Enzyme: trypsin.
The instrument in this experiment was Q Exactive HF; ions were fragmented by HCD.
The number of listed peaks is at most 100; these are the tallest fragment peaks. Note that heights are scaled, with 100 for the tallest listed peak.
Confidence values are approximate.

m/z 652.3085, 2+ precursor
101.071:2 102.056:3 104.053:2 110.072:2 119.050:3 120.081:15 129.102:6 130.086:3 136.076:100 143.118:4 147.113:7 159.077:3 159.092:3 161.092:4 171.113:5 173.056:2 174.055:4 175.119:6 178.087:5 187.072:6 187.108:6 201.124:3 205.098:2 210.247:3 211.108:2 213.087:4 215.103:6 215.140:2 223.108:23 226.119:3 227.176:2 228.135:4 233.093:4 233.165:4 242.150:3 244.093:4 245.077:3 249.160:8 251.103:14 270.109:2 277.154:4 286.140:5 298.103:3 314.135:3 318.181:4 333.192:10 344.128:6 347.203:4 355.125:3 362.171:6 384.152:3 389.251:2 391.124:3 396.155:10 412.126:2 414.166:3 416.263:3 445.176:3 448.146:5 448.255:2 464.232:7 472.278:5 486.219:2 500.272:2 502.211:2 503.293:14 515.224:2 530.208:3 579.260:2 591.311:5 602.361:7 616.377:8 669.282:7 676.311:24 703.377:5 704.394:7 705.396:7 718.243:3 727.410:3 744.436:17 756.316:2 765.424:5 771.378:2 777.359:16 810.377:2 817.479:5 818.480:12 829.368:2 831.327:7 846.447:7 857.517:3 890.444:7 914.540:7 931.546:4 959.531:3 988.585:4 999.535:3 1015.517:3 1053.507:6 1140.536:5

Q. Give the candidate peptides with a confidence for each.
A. YSYLTPDMWK
Est. probability: 0.99

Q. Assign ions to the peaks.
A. 147.11 y1, 333.19 y2, 464.23 y3, 579.26 y4, 676.31 y5, 777.36 y6, 890.44 y7, 1053.51 y8, 1140.54 y9, 251.10 b2, 414.17 b3, 129.10 y1-H2O, 130.09 y1-NH3, 233.09 b2-H2O, 396.16 b3-H2O, 223.11 a2, 213.09 int(PD), 215.14 int(LT), 249.16 int(YL-CO), 277.15 int(YL), 314.14 int(TPD), 344.13 int(PDM), 445.18 int(TPDM), 530.21 int(PDMW), 104.05 imm(M), 136.08 imm(Y), 159.09 imm(W)

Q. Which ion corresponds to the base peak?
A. m/z 136.076 is assigned as imm(Y), that is, the immonium ion of tyrosine.

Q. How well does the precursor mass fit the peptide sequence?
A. The theoretical m/z is 652.3050, which gives an error of +5.4 ppm.

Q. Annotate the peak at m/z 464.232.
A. m/z 464.232, ion y3, the last 3 residues (MWK), charge 1+.